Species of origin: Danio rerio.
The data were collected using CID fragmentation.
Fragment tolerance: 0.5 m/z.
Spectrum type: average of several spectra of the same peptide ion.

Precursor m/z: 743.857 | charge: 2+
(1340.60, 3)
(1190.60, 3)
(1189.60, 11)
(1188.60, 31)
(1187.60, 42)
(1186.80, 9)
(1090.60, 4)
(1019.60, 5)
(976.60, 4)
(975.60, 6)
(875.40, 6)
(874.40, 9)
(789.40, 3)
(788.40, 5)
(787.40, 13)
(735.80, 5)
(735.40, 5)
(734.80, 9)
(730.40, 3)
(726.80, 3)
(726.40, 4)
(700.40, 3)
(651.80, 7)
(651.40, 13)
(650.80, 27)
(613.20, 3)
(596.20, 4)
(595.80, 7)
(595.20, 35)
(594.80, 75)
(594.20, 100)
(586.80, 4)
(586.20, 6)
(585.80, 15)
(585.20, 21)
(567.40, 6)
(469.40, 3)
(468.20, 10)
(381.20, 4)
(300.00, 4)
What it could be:
* ADIPDTSGYVSAYK, probability 99%
PTMs: none
Molecular formula: C66H99N15O24
Monoisotopic mass: 1485.6987 Da
Bond coverage: 11 of 13
Peaks accounted for: 300.00: b3, 381.20: y3, 468.20: y4, 469.40: y4 isotope, 567.40: y5, 585.20: a6 or y11-H2O(2+), 594.20: y11(2+), 613.20: b6, 650.80: y12(2+), 700.40: b7, 730.40: y6, 734.80: precursor-H2O(2+), 787.40: y7, 788.40: y7 isotope, 874.40: y8, 875.40: y8 isotope, 975.60: y9, 976.60: y9 isotope, 1019.60: b10, 1090.60: y10, 1187.60: y11, 1188.60: y11 isotope, 1340.60: b13